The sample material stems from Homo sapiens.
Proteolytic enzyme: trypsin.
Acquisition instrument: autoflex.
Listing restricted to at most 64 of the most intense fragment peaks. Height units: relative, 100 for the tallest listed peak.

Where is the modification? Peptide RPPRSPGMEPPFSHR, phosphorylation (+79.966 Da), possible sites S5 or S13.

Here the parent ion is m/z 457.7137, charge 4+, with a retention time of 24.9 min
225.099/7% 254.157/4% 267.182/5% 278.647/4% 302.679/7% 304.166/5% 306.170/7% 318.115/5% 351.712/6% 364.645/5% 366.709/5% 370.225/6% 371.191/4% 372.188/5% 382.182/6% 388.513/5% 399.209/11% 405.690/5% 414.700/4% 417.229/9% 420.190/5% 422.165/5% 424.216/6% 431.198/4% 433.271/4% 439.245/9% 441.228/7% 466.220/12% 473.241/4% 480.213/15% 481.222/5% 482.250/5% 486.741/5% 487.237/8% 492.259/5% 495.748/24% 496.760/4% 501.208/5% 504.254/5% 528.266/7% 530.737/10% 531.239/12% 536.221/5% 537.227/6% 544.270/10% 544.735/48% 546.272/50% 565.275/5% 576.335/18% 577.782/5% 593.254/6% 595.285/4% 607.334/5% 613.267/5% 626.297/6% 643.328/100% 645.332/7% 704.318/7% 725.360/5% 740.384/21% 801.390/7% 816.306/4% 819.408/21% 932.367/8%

The peptide is RPPRS[Phospho]PGMEPPFSHR, with the modification on S5. With the modification on S5 there is a fit to b9 2+ at 544.735, y4 at 546.272 and y5 at 643.328; with it on S13 there is not.

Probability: 99%
What each peak is: internal SH at 225.10, b2 at 254.16, y3-NH3 at 382.18, y3 at 399.21, b7-H2O 2+ at 405.69, b7 2+ at 414.70, b8 2+ at 480.21, b9-H3PO4 2+ at 495.75, y4-H2O at 528.27, b9-NH3 2+ at 536.22, b10-H3PO4 2+ at 544.27, b9 2+ at 544.74, y4 at 546.27, b5-H3PO4 at 576.34, y10 2+ at 577.78, b10 2+ at 593.25, y5-NH3 at 626.30, y5 at 643.33, y6 at 740.38